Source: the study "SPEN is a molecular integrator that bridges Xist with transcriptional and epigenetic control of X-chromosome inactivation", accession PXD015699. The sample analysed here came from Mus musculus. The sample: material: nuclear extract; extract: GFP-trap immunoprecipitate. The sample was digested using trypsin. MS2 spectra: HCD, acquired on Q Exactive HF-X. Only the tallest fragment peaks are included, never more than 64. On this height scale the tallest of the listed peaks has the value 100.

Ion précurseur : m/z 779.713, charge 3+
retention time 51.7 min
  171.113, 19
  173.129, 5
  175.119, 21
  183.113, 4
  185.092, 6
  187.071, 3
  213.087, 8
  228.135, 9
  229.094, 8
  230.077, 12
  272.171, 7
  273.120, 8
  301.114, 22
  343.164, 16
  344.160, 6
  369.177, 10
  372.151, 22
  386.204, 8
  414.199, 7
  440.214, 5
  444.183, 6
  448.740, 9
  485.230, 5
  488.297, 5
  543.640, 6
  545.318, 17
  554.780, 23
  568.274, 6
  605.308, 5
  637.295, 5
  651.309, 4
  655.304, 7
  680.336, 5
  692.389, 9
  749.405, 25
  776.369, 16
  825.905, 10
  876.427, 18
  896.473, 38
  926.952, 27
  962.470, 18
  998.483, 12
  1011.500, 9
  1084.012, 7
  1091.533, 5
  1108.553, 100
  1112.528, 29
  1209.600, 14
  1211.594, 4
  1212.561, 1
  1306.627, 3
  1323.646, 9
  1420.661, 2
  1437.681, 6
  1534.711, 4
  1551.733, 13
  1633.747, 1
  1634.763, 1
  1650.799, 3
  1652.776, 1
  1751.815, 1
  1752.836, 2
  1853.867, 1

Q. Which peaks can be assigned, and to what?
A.
175.119  y1
488.297  y4
545.318  y5
692.389  y6
749.405  y7
896.473  y8
448.740  y8^2+
1011.500  y9
1108.553  y10
554.780  y10^2+
1209.600  y11
605.308  y11^2+
1323.646  y12
1437.681  y13
1551.733  y14
776.369  y14^2+
1650.799  y15
825.905  y15^2+
876.427  y16^2+
926.952  y17^2+
962.470  y18^2+
1084.012  y21^2+
1112.528  y22^2+
171.113  b2
228.135  b3
343.164  b4
414.199  b5
1091.533  y10-NH3
1306.627  y12-NH3
1420.661  y13-NH3
1534.711  y14-NH3
568.274  b7-H2O
1212.561  b13-NH3
386.204  a5
185.092  internal PD-CO
187.071  internal DA
213.087  internal PD
229.094  internal NN
230.077  internal GGD
301.114  internal GGDA
444.183  internal NNNT

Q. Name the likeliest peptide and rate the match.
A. IGGDAATTVNNNTPDFGFGGQKR
How sure: 99%

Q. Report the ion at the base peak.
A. The peak at m/z 1108.553 is y10: the last 10 residues (PDFGFGGQKR), charge 1+.

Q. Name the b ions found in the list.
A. b2, b3, b4 and b5.

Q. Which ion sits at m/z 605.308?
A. mz=605.308; ion=y11^2+; description=the last 11 residues (TPDFGFGGQKR), charge 2+